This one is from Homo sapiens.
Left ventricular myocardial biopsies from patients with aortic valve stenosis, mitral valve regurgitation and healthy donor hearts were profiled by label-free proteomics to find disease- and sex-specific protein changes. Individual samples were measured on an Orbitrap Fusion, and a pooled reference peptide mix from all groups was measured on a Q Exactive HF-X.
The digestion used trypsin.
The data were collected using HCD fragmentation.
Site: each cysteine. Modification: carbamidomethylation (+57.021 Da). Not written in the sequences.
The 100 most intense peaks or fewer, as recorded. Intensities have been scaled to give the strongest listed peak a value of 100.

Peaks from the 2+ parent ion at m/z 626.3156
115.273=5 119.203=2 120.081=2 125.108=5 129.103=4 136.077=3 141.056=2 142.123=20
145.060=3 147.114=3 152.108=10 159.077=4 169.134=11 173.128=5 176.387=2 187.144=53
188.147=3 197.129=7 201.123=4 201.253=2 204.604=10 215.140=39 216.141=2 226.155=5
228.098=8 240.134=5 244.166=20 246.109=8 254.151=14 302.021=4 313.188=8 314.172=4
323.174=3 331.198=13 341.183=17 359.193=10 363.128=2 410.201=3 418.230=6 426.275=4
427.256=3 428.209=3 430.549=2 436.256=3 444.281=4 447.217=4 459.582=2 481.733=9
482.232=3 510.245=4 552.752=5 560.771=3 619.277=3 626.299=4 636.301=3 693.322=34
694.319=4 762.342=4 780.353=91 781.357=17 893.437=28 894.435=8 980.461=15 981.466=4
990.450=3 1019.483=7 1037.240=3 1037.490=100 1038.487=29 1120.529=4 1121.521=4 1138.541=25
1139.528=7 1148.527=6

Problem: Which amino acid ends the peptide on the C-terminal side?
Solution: Lysine (K).

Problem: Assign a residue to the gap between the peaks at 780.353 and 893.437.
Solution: The residue mass of leucine or isoleucine (L/I) is 113.084, which matches the gap of 113.084.

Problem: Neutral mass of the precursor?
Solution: 1250.617 Da, the result of (m/z minus 1.00728) times 2.

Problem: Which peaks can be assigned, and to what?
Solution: y(1) 147.114; y(2) 244.166; y(3) 331.198; y(4) 418.230; y(5) 636.301; y(6) 693.322; y(7) 780.353; y(8) 893.437; y(9) 980.461; y(10) 1037.490; y(11) 1138.541; b(2) 215.140; b(4) 359.193; y(1)-H2O 129.103; y(2)-H2O 226.155; y(3)-H2O 313.188; y(3)-NH3 314.172; y(5)-NH3 619.277; y(7)-H2O 762.342; y(9)-H2O 2+ 481.733; y(10)-H2O 1019.483; y(10)-H2O 2+ 510.245; y(11)-H2O 1120.529; y(11)-H2O 2+ 560.771; b(2)-H2O 197.129; b(3)-H2O 254.151; b(4)-H2O 341.183; b(10)-H2O 990.450; a(2) 187.144; internal GS 145.060; internal TG 159.077; internal SL-CO 173.128; internal SL 201.123; internal TGS-H2O 228.098; internal TGS 246.109; internal SGW[+31.9898] 363.128; a(2) isotope 188.147; b(2) isotope 216.141; y(9)-H2O 2+ isotope 482.232; y(6) isotope 694.319; y(7) isotope 781.357; y(8) isotope 894.435; y(9) isotope 981.466; y(10) isotope 1038.487

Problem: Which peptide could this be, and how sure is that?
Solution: {"LTGSLSGW[+31.9898]SSPK": "90%"}

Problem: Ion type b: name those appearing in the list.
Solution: b2 and b4.

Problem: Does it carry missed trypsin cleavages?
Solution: There are none.

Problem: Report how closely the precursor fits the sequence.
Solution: Using the theoretical m/z of 626.3144, one obtains an error of +1.9 ppm.

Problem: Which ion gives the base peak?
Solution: m/z 1037.490 is assigned as y(10), that is, the last 10 residues (GSLSGWSSPK), charge 1+.